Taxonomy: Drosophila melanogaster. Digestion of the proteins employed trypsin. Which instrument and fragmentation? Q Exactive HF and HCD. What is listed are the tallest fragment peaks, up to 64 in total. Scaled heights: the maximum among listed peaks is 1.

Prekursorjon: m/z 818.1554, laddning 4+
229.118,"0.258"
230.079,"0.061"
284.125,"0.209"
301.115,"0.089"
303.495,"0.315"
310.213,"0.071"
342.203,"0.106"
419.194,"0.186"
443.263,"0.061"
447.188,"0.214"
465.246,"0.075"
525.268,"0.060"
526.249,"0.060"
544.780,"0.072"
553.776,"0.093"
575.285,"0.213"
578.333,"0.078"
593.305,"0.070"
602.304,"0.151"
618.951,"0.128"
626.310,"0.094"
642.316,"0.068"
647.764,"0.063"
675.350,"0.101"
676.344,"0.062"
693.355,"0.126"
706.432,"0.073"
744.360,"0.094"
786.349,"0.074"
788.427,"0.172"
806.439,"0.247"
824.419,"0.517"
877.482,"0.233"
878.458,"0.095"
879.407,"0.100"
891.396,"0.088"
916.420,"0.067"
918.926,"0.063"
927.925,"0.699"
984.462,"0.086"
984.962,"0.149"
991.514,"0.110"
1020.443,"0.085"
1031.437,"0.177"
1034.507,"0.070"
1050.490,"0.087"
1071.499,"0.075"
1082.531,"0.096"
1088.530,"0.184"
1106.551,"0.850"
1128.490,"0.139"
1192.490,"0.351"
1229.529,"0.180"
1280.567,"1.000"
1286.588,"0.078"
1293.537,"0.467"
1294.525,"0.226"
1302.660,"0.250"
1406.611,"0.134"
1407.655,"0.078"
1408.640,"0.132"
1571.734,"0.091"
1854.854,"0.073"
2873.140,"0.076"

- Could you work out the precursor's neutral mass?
  It is 3268.592 Da, since (m/z − 1.00728) × 4 gives that value.

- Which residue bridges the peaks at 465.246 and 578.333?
  For a gap of 113.087, the match is leucine or isoleucine (L/I), with residue mass 113.084.

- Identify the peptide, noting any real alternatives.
  1. EVVHIDIANDPVLPADYKPDEDPTTYQSK: firm, 99%

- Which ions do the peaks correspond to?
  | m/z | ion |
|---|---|
| 1280.567 | y11 |
| 1106.551 | b10 |
| 927.925 | y16^2 |
| 824.419 | y7 |
| 229.118 | b2 |
| 1302.660 | b12 |
| 806.439 | b7 |
| 877.482 | b8 |
| 447.188 | int. PADY |
| 575.285 | int. PADYK |
| 284.125 | int. PAD |
| 1088.530 | b10-H2O |
| 788.427 | b7-H2O |
| 602.304 | b11^2 |
| 984.962 | y17^2 13C |
| 1408.640 | y12 |
| 618.951 | y16^3 |
| 693.355 | b6 |
| 991.514 | b9 |
| 342.203 | int. IDI |
| 675.350 | b6-H2O |
| 879.407 | y15^2 |
| 1082.531 | y19^2 |
| 626.310 | y5 |
| 553.776 | b10^2 |
| 1571.734 | y13 |
| 301.115 | int. AND |
| 1050.490 | y9-H2O |
| 984.462 | y17^2 |
| 578.333 | b5 |
| 465.246 | b4 |
| 1854.854 | y16 |
| 544.780 | b10-H2O^2 |
| 310.213 | int. PVL |
| 593.305 | b11-H2O^2 |
| 918.926 | y16-H2O^2 |
| 230.079 | int. ND |
| 525.268 | y4 |

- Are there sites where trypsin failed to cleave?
  No.

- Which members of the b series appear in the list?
  b2, b4, b5, b6, b7, b8, b9, b10, b11 and b12.